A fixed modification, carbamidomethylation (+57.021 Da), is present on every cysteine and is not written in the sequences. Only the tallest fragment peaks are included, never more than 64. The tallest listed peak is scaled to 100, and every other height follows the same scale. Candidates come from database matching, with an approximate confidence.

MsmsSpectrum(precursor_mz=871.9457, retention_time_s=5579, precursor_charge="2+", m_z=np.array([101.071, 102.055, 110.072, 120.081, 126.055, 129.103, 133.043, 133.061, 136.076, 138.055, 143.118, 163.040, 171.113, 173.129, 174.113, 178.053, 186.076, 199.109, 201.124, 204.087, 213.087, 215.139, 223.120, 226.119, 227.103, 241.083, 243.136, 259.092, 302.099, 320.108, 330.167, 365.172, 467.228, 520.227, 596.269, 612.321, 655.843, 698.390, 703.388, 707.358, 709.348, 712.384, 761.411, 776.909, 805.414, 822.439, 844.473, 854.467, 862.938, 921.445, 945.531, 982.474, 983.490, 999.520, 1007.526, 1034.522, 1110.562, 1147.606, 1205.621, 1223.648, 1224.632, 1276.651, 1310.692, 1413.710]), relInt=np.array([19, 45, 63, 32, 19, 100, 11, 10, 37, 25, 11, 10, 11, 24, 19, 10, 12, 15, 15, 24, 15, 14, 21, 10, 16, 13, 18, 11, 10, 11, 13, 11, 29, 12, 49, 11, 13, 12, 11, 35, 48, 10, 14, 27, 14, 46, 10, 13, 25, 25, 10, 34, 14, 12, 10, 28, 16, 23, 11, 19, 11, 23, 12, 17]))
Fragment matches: 102.055 (a(1)), 110.072 (imm. H), 133.043 (imm. C(cam)), 173.129 (int TV-CO), 201.124 (int TV), 213.087 (b(2)-H2O), 215.139 (int EI-CO), 243.136 (int EI), 302.099 (y(3)-H2O), 320.108 (y(3)), 330.167 (b(3)), 467.228 (b(4)), 520.227 (y(5)), 596.269 (b(5)), 612.321 (b(10)^2), 655.843 (b(11)^2), 703.388 (b(12)-H2O^2), 707.358 (y(12)^2), 709.348 (b(6)), 712.384 (b(12)^2), 761.411 (y(7)), 776.909 (b(13)^2), 805.414 (b(14)^2), 822.439 (b(7)), 862.938 (parent-H2O^2), 921.445 (y(8)), 982.474 (b(8)), 1034.522 (y(9)), 1110.562 (b(9)), 1147.606 (y(10)), 1223.648 (b(10)), 1276.651 (y(11)), 1310.692 (b(11)), 1413.710 (y(12))
Sequence: (ac)-STVHEILCKLSLEGD 0.90
Modifications: acetylation on the N-terminus | Formula: C74H123N19O27S | Calculated mass: 1741.8557 Da | Backbone bonds with an ion: 12 of 14 | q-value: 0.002 | Precursor neutral mass: 1741.877 Da | Residues the ladder does not order: S1-V3

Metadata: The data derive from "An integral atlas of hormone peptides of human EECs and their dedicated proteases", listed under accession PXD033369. Sample: Homo sapiens. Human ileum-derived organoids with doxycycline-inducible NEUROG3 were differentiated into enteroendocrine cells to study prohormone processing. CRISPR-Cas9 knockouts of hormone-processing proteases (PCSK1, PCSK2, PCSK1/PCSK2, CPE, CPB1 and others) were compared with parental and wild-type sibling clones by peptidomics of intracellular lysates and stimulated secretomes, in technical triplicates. Recorded for this sample: genotype: CPE knockout. Prep note: protease digestion skipped. The instrument was Orbitrap Exploris 480.